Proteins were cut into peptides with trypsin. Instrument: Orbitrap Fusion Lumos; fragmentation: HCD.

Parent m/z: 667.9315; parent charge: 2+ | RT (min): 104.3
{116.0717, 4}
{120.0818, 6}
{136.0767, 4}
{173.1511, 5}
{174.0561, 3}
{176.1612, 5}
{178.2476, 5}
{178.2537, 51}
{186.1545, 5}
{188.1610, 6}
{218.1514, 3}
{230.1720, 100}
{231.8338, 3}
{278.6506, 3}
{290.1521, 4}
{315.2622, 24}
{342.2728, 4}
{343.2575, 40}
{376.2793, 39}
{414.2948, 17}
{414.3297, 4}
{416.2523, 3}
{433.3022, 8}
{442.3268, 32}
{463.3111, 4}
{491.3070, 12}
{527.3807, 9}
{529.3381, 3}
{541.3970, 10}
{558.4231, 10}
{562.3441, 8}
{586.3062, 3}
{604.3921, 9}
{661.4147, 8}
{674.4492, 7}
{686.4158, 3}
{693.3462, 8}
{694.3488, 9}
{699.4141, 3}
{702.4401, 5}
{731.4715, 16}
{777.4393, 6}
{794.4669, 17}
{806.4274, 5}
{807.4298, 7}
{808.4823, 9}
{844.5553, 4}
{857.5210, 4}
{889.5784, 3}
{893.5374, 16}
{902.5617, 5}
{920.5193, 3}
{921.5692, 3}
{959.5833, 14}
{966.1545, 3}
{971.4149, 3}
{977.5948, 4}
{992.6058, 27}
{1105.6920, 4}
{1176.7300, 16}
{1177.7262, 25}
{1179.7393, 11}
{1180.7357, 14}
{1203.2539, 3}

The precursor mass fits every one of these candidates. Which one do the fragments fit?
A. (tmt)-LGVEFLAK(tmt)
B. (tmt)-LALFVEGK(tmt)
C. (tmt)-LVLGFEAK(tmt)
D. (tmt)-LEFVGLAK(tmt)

B; (tmt)-LALFVEGK(tmt). Matched b and y ion counts: 4 for A, 13 for B, 6 for C and 4 for D.

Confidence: near certain, 99%
Fragment matches:
- 230.1720: cleaved tag
- 343.2575: b1+
- 376.2793: y1+
- 992.6058: y7+
- 315.2622: a1+
- 414.2948: b2+
- 959.5833: b7+
- 527.3807: b3+
- 808.4823: y5+
- 433.3022: y2+
- 562.3441: y3+
- 661.4147: y4+
- 674.4492: b4+
- 120.0818: immonium F
- 902.5617: b6+
- 921.5692: y6+